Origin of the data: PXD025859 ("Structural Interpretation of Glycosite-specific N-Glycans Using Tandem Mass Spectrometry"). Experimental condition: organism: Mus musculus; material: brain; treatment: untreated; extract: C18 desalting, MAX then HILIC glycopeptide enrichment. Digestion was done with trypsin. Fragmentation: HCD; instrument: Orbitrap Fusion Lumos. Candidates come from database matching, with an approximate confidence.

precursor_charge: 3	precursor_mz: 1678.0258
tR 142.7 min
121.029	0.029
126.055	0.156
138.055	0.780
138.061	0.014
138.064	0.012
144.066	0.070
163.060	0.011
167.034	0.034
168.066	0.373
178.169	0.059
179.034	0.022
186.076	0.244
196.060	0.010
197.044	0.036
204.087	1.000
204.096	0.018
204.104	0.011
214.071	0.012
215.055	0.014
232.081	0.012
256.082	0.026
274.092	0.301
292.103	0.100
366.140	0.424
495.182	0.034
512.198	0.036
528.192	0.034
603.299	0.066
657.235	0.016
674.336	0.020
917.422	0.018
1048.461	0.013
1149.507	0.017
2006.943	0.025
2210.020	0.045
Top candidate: AVISMLNETMNEAPEETK plus an N-glycan near 3024 Da; its composition is open, taking the precursor as the M+1 isotope peak (confidence 0.90)
Measured neutral mass: 5031.056 Da
Annotation: 204.087 (HexNAc oxonium); 138.055 (HexNAc fragment oxonium); 366.140 (HexHexNAc oxonium); 168.066 (HexNAc-2H2O oxonium); 274.092 (NeuAc-H2O oxonium); 186.076 (HexNAc-H2O oxonium); 292.103 (NeuAc oxonium); 144.066 (HexNAc fragment oxonium); 603.299 (y5); 2210.020 (Y1); 512.198 (HexHexNAcFuc oxonium); 528.192 (Hex2HexNAc oxonium); 2006.943 (Y0); 674.336 (y6); 917.422 (y8); 1149.507 (y10); 657.235 (HexHexNAcNeuAc oxonium); 1048.461 (y9)